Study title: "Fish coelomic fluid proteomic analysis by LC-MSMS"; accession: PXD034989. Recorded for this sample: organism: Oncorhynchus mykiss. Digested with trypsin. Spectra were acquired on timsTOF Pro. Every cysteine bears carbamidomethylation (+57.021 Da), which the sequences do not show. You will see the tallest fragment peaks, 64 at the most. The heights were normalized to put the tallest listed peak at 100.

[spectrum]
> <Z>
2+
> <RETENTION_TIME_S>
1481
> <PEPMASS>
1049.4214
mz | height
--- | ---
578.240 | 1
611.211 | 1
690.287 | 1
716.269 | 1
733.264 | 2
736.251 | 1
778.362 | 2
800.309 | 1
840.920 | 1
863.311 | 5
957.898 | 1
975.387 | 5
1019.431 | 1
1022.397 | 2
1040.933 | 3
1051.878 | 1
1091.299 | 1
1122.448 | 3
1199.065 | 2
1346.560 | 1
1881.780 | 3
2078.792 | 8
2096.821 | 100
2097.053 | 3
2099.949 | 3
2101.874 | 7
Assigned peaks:
778.362 y(8)
1122.448 y(11)
1881.780 y(18)
863.311 b(8)
Sequence: DTAGEEEMLDNDSADAATDK
Confidence: low